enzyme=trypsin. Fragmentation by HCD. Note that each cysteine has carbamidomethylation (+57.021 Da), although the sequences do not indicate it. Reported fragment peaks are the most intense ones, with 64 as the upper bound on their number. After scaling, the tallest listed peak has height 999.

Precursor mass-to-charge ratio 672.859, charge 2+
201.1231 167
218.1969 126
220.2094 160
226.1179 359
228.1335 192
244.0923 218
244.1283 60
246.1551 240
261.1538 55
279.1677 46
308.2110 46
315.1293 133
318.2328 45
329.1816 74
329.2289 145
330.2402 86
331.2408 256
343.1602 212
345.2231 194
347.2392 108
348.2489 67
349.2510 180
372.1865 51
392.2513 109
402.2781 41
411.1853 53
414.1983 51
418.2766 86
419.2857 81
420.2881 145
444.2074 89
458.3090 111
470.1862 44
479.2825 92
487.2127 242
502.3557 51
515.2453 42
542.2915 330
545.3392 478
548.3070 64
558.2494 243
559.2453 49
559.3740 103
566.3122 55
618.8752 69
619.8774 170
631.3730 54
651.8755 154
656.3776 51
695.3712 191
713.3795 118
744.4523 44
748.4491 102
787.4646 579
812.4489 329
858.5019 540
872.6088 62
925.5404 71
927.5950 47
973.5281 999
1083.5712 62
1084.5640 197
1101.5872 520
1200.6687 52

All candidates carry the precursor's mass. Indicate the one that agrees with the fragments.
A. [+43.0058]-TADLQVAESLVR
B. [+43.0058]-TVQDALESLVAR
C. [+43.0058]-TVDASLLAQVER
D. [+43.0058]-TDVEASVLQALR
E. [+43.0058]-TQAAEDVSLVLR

Answer: B ([+43.0058]-TVQDALESLVAR).

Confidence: very strong
Annotated peaks:
ion	m/z
y(9)	973.5281
y(7)	787.4646
y(8)	858.5019
y(10)	1101.5872
y(5)	545.3392
b(2)-H2O	226.1179
y(10)-H2O++	542.2915
b(5)	558.2494
b(4)	487.2127
y(2)	246.1551
internal-QD	244.0923
internal-VQD	343.1602
y(10)-NH3	1084.5640
y(3)	345.2231
internal-VQ	228.1335
internal-SL	201.1231
internal-QDA	315.1293
y(4)	458.3090
y(6)-NH3++	329.1816
y(10)-H2O	1083.5712
b(2)	244.1283
internal-VQDA	414.1983
b(3)	372.1865
b(4)-NH3	470.1862